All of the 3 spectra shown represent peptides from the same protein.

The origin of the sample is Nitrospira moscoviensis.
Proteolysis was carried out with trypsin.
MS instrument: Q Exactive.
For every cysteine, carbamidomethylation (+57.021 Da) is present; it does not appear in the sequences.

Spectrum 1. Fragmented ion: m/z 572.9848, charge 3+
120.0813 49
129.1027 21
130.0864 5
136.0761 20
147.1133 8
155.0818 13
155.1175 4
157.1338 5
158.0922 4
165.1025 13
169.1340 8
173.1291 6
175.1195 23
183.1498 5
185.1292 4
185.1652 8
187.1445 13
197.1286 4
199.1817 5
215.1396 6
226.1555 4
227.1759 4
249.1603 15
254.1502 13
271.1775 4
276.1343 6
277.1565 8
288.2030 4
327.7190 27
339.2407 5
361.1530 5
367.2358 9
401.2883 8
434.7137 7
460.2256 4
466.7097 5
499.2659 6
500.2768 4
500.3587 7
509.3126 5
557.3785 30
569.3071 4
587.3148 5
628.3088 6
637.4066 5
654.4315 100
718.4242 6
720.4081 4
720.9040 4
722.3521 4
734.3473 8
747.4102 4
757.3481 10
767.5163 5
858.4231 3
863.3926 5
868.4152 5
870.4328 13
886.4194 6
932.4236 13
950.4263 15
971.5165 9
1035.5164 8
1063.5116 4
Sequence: TLRESM[Oxidation]ESLPGVILR
Certainty: 0.99
Peak assignments:
- internal-PG, 155.0818
- y1-NH3, 158.0922
- y1, 175.1195
- a2, 187.1445
- b2-H2O, 197.1286
- internal-IL-CO, 199.1817
- b2, 215.1396
- internal-IL, 227.1759
- internal-PGV, 254.1502
- y2-NH3, 271.1775
- y2, 288.2030
- y6^2, 327.7190
- internal-LPGV, 367.2358
- y3, 401.2883
- b8-H2O^2, 466.7097
- y4, 500.3587
- y5, 557.3785
- b5-H2O, 569.3071
- b5, 587.3148
- y6-NH3, 637.4066
- y6, 654.4315
- b6, 734.3473
- y7, 767.5163
- b7, 863.3926
- b8-H2O, 932.4236
- b8, 950.4263
- a9, 1035.5164
- b9, 1063.5116

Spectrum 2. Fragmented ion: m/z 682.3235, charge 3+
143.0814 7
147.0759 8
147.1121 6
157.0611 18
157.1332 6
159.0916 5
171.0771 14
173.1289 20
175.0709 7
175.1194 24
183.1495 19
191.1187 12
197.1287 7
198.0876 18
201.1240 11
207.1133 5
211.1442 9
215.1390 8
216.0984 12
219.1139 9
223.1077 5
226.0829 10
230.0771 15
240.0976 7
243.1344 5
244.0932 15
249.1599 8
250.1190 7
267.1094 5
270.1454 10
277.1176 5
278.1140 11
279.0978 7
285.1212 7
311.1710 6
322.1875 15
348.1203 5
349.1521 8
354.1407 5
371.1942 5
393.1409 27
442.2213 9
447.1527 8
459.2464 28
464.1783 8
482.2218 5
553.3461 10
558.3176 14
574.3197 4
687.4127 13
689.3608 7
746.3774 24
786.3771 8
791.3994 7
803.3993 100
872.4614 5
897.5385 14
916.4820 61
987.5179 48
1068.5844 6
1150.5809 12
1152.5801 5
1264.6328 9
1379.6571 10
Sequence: GASSSLYDNYALGGMVHFR
Certainty: 0.99
Peak assignments:
- internal-SS-CO, 147.0759
- internal-SS-H2O, 157.0611
- internal-SL-CO, 173.1289
- internal-SS, 175.0709
- y1, 175.1194
- b3-H2O, 198.0876
- internal-SL, 201.1240
- b3, 216.0984
- internal-DN, 230.0771
- internal-NY-CO, 250.1190
- internal-NY, 278.1140
- internal-YD, 279.0978
- b4-H2O, 285.1212
- y2, 322.1875
- internal-NYA, 349.1521
- internal-YDN, 393.1409
- y3-NH3, 442.2213
- y3, 459.2464
- internal-DNYA, 464.1783
- y4, 558.3176
- y5, 689.3608
- y6, 746.3774
- y7-NH3, 786.3771
- y7, 803.3993
- y8, 916.4820
- y9, 987.5179
- y10, 1150.5809
- y11, 1264.6328
- y12, 1379.6571

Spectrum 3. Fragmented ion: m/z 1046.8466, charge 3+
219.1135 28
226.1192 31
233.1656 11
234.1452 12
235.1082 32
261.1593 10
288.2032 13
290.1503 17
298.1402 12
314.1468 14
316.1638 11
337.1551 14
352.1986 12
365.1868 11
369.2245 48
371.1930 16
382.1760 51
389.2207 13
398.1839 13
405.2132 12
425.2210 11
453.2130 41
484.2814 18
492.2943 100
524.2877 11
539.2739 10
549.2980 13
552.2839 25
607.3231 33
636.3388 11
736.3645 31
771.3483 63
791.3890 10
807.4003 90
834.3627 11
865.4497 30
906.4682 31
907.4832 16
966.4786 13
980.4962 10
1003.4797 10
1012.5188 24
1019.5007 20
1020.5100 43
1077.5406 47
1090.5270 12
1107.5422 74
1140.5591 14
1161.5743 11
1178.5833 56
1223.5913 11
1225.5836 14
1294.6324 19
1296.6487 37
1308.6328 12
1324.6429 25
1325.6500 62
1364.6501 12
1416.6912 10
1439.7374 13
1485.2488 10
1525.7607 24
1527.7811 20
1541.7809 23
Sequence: YAFAVGQQFQNMDISLFASNVAEDGFIR
Certainty: 0.90
Peak assignments:
- internal-AF, 219.1135
- internal-LF-CO, 233.1656
- b2, 235.1082
- internal-LF, 261.1593
- y2, 288.2032
- internal-AFA, 290.1503
- internal-GQQ, 314.1468
- b3, 382.1760
- internal-AFAV, 389.2207
- a4, 425.2210
- b4, 453.2130
- y4, 492.2943
- a5, 524.2877
- b5, 552.2839
- y5, 607.3231
- y6, 736.3645
- y7, 807.4003
- y8, 906.4682
- y9-NH3, 1003.4797
- y9, 1020.5100
- y10-NH3, 1090.5270
- y10, 1107.5422
- b10, 1140.5591
- y11, 1178.5833
- y12-NH3, 1308.6328
- y12, 1325.6500
- y14, 1525.7607

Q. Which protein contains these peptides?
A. Putative TonB-dependent receptor (NITMOv2_0554, A0A0K2G7T3).

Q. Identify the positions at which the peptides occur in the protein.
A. TLRESMESLPGVILR (155-169), GASSSLYDNYALGGMVHFR (229-247), YAFAVGQQFQNMDISLFASNVAEDGFIR (271-298).

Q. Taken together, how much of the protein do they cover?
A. 8% coverage, from 62 of 796 residues.